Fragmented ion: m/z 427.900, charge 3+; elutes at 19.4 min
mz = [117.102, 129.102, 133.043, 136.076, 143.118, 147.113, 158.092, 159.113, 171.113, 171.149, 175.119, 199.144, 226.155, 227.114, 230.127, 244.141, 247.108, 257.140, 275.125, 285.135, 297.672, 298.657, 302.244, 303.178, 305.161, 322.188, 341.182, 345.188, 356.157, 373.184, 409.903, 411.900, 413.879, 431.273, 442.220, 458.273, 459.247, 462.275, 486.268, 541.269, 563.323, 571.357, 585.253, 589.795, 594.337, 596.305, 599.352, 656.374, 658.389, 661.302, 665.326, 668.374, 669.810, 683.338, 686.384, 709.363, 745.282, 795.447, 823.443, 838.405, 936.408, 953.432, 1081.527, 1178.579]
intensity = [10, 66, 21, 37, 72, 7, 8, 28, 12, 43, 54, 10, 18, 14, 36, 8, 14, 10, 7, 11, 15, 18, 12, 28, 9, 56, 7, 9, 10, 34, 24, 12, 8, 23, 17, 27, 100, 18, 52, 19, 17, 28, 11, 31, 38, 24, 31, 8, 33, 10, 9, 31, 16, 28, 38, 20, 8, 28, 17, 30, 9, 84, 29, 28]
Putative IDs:
  SRELLSHHFR | confident
Chemical formula: C56H88N20O15
Monoisotopic mass: 1280.6738 Da
Matched intensity: 45%
Species: Homo sapiens
Residues the ladder does not order: S1-R2
Matched peaks:
175.12: y1
322.19: y2
459.25: y3
230.13: y3^2
596.31: y4
298.66: y4^2
683.34: y5
244.14: b2
373.18: b3
486.27: b4
599.35: b5
686.38: b6
823.44: b7
158.09: y1-NH3
305.16: y2-NH3
442.22: y3-NH3
665.33: y5-H2O
227.11: b2-NH3
356.16: b3-NH3
668.37: b6-H2O
345.19: a3
458.27: a4
571.36: a5
658.39: a6
795.45: a7
Another precursor seems to contribute: AVVVC(cam)PKDEDYKQR, charge 4, m/z 427.47; its peaks: b2 171.11, y2 303.18, y3 431.27, y4 594.34, y5 709.36, y6 838.41, y7 953.43, y8 1081.53, y9 1178.58

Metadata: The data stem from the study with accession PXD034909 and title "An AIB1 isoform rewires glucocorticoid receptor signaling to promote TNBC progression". Species: Homo sapiens. Peptides were produced with trypsin as the protease. Data were collected with HCD fragmentation on Orbitrap Fusion Lumos.